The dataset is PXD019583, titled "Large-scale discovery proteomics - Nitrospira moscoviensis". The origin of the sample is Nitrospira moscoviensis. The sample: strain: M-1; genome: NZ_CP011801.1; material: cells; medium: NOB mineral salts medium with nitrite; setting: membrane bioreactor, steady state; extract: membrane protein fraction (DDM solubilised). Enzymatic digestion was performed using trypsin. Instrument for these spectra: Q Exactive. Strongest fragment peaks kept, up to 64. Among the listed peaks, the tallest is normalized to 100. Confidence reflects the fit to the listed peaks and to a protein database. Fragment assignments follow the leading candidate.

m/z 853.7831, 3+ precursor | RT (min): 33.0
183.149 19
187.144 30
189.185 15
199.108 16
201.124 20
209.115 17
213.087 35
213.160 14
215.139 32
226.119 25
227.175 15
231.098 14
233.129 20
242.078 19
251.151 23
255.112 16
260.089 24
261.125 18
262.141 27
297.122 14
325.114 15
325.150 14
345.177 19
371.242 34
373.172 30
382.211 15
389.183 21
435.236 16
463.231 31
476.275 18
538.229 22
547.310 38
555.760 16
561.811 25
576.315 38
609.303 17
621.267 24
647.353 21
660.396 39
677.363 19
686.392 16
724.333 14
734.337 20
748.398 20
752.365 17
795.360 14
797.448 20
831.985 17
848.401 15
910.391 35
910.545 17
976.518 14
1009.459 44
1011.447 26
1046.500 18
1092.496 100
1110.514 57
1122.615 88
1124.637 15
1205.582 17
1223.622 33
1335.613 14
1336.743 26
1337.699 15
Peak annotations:
262.141 y2
476.275 y4
547.310 y5
660.396 y6
797.448 y7
910.545 y8
1122.615 y10
561.811 y10++
1336.743 y12
260.089 b3
373.172 b4
609.303 b6
724.333 b7
795.360 b8
910.391 b9
1009.459 b10
1110.514 b11
555.760 b11++
242.078 b3-H2O
389.183 b8-H2O++
1092.496 b11-H2O
1205.582 b12-H2O
345.177 a4
187.144 internal TI-CO
199.108 internal TP
201.124 internal VT
213.087 internal PD
213.160 internal IV
215.139 internal TI
227.175 internal IL
251.151 internal LH
463.231 internal PDLH
576.315 internal PDLHI
647.353 internal PDLHIA
Interpretation: GSDIVHDADVTILTPDLHIATLDK
Estimated confidence: 0.99
PTMs: none
Theoretical neutral mass: 2558.3228 Da
Error: +1.8 ppm
Explained intensity: 64%
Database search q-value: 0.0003
Source protein: DNA-directed RNA polymerase subunit alpha (rpoA, A0A0K2G9L2)
Protein's organism: Nitrospira moscoviensis
Residues whose order the peaks leave open: G1-D3, V5-H6, L13-T14, P15-D16, T21-L22, D23-K24